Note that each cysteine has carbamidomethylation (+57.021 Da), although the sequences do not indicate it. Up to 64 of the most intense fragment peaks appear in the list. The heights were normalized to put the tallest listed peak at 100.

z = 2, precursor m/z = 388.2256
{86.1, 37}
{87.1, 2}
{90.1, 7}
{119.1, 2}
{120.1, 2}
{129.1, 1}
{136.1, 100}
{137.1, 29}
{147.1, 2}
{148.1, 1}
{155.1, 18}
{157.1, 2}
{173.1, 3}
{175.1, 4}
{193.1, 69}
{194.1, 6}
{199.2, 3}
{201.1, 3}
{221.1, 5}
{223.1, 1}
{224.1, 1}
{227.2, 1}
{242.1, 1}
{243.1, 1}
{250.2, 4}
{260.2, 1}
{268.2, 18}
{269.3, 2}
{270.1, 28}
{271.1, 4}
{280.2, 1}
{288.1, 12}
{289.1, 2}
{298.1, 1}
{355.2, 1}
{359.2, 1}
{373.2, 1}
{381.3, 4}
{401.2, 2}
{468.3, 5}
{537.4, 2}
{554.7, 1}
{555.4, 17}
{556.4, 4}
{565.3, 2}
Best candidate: GYSSLLK[+8.0142]
Assignment confidence: 99%
Mods: a heavy SILAC label on K7
Formula: C29[13C]6H58N6[15N]2O11
Backbone bonds with an ion: 5 of 6
From protein: Probable ATP-dependent RNA helicase DDX5 (DDX5, P17844)
Protein positions: 517-523
Organism: Homo sapiens
Annotation:
136.1	immonium Y
193.1	a2
86.1	immonium L/I
268.2	y2
155.1	y1
555.4	y5
468.3	y4
221.1	b2
556.4	y5 13C
381.3	y3
250.2	y2-H2O

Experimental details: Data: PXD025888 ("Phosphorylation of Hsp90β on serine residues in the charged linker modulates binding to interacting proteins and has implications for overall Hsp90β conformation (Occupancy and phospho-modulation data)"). Source species: Homo sapiens. What were the spectra measured on? Orbitrap Fusion. The fragment scans are low resolution (about ±0.5 m/z).